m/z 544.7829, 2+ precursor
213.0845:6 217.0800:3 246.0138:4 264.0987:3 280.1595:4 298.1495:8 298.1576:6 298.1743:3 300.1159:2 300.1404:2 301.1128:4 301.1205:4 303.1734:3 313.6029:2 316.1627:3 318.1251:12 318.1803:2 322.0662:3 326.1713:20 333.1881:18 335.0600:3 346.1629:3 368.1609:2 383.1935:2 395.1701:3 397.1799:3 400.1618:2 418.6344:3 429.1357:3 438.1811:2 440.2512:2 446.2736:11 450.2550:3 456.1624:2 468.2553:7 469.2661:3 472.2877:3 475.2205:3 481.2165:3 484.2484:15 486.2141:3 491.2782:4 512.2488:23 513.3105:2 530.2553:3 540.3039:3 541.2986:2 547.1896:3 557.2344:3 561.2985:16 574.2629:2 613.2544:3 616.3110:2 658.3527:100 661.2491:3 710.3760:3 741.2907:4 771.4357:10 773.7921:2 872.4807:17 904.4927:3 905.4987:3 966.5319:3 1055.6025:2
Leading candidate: SETIPDIWK, secure, 99%
Formula: C50H77N11O16
Precursor error: -3.4 ppm
From protein: Uncharacterized protein LOC113062365 (LOC113062365, A0A6P6LTY4)
Protein positions: 131-139
Fragment matches: {"213.0845": "PD internal", "217.0800": "b_2", "300.1159": "b_3-H2O", "316.1627": "y_2-NH3", "318.1251": "b_3", "326.1713": "IPD internal", "333.1881": "y_2", "446.2736": "y_3", "512.2488": "PDIW internal", "561.2985": "y_4", "658.3527": "y_5", "771.4357": "y_6", "872.4807": "y_7"}

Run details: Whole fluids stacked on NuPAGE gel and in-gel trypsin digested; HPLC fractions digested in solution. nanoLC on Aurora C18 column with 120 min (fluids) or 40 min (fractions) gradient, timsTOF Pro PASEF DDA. For digestion, trypsin was used. Recorded on timsTOF Pro.